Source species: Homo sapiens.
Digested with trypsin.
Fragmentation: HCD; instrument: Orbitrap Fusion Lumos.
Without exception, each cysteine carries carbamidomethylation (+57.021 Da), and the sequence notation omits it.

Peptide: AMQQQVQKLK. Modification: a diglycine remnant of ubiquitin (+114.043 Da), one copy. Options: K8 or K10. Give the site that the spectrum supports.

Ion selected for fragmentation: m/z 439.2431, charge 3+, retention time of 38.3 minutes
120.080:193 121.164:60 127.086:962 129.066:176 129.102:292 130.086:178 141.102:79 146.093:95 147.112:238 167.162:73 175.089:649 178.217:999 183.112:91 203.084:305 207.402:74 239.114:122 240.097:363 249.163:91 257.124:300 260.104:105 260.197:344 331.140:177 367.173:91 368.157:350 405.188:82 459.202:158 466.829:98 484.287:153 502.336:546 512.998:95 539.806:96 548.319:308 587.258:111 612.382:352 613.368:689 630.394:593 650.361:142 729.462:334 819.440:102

The modification is located at K8, i.e. AMQQQVQK(gg)LK. When tested against y1 at 147.112 and y2 at 260.197, the placement at K8 holds and the placement at K10 does not.

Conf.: 0.99
Peaks accounted for: y1-H2O 129.102; y1-NH3 130.086; y1 147.112; a2 175.089; b2 203.084; internal QQ 257.124; internal MQ 260.104; y2 260.197; b3 331.140; b4 459.202; internal QK(gg)L 484.287; y3 502.336; b5 587.258; y4-H2O 612.382; y4-NH3 613.368; y4 630.394; y5 729.462